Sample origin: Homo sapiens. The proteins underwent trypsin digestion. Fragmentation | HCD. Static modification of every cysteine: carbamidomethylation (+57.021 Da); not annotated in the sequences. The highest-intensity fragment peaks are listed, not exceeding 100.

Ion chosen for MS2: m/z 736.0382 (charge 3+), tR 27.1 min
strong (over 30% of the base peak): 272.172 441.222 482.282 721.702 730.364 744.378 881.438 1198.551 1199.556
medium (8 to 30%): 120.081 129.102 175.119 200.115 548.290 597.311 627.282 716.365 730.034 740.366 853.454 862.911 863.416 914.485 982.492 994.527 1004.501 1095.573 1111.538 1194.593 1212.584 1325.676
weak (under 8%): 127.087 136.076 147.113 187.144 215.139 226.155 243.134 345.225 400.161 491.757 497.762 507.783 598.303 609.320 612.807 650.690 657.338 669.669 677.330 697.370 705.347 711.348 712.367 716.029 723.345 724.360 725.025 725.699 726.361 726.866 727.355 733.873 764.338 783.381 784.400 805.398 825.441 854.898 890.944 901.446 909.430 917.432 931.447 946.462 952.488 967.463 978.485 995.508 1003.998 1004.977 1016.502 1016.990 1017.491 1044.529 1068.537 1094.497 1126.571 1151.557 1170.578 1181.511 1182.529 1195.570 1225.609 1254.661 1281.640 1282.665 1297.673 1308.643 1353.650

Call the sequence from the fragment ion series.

The precursor has m/z 736.0382 and charge 3+, which gives a neutral mass of 2205.093 Da.

We read the y series from the C-terminus, starting from water plus a proton (19.018):
y1 175.119: +156.101 = R
y3 345.225: +170.106 = possibly A + V, or G + L/I (order not shown)
y4 482.282: +137.057 = H
y5 597.311: +115.029 = D
y6 744.378: +147.067 = F
y7 881.438: +137.060 = H
y8 994.527: +113.089 = L/I
y9 1095.573: +101.046 = T
y11 1353.650: +258.077 = perhaps E + E
Intact peptide (MH+) less the final y ion: 852.45 = an open gap

In the b series, reading runs from the N-terminus and begins at a proton (1.007):
b? 200.115: +199.108 = possibly A + Q (order not shown)
b? 627.282: +427.167 = an open gap
b? 740.366: +113.084 = L/I
b? 853.454: +113.088 = L/I
b? 982.492: +129.038 = E
b? 1111.538: +129.046 = E
b? 1212.584: +101.046 = T
b? 1325.676: +113.092 = L/I

Reading, N- to C-terminus: {199.108}{427.167}LLEETLHFDH{170.106}R (unresolved stretches are given as masses). Leu and Ile weigh the same, so both are written L.

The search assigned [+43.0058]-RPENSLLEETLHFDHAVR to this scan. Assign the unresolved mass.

Gap 199.108 -> [+43.0058]-R (199.107)
Gap 427.167 -> PENS (427.170)
Gap 170.106 -> AV (170.106)
The peptide's calculated mass is 2205.093 Da.

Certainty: firm
Peak assignments: 175.119 -> y1, 345.225 -> y3, 482.282 -> y4, 597.311 -> y5, 744.378 -> y6, 881.438 -> y7, 441.222 -> y7++, 994.527 -> y8, 497.762 -> y8++, 1095.573 -> y9, 548.290 -> y9++, 612.807 -> y10++, 1353.650 -> y11, 677.330 -> y11++, 733.873 -> y12++, 890.944 -> y15++, 1003.998 -> y17++, 669.669 -> y17+++, 200.115 -> b1, 627.282 -> b5, 740.366 -> b6, 853.454 -> b7, 982.492 -> b8, 491.757 -> b8++, 1111.538 -> b9, 1212.584 -> b10, 1325.676 -> b11, 805.398 -> b13++, 862.911 -> b14++, 931.447 -> b15++, 1016.502 -> b17++, 726.361 -> y6-H2O, 727.355 -> y6-NH3, 863.416 -> y7-H2O, 946.462 -> y16-H2O++, 723.345 -> b6-NH3, 1094.497 -> b9-NH3, 1194.593 -> b10-H2O, 1195.570 -> b10-NH3, 1308.643 -> b11-NH3, 1297.673 -> a11, 730.034 -> p-H2O+++, 730.364 -> p-NH3+++, 187.144 -> internal TL-CO, 215.139 -> internal TL, 243.134 -> internal LE, 400.161 -> internal HFD, 120.081 -> imm(F), 1004.501 -> y17++ iso1